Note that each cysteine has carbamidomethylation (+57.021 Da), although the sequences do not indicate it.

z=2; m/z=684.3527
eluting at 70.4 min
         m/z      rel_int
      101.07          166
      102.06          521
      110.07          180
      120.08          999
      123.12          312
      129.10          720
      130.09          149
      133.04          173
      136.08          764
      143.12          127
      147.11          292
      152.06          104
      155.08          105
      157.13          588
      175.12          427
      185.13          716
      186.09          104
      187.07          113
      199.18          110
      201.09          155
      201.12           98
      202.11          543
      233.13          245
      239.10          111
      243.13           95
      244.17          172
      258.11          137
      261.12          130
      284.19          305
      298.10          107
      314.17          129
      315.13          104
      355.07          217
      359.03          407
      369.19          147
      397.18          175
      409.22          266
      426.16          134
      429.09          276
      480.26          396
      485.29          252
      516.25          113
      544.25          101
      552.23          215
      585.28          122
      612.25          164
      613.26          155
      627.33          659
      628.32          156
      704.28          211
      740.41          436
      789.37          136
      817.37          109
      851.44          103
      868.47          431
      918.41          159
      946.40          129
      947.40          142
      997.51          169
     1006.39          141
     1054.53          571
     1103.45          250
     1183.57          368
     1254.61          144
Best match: LAEGEQLFASFR
Certainty: confident
Modifications: none; Formula: C62H94N16O19; Monoisotopic mass: 1366.6881 Da; Precursor mass error: +2.0 ppm; Source protein: CSN8/PSMD8/EIF3K domain-containing protein (Esi_0074_0060, D8LSK6); Protein positions: 4-15; Protein's organism: Ectocarpus siliculosus; Stretches of unproven order: S10-F11
Marked peaks:
| m/z | ion |
|---|---|
| 101.07 | imm(Q) |
| 102.06 | imm(E) |
| 120.08 | imm(F) |
| 157.13 | a2 |
| 175.12 | y1 |
| 185.13 | b2 |
| 258.11 | AEG internal |
| 314.17 | b3 |
| 315.13 | GEQ internal |
| 409.22 | y3 |
| 480.26 | y4 |
| 627.33 | y5 |
| 740.41 | y6 |
| 851.44 | y7-NH3 |
| 868.47 | y7 |
| 997.51 | y8 |
| 1054.53 | y9 |
| 1183.57 | y10 |
| 1254.61 | y11 |

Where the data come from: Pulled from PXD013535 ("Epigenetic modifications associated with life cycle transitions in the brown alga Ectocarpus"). The analysed material came from Ectocarpus siliculosus. Sample details: strain: Ec32; material: histones from isolated nuclei; extract: acid-extracted histones, SDS-PAGE gel band, protease digest. The proteins were cleaved with trypsin. Fragmentation: HCD; instrument: Q Exactive HF-X.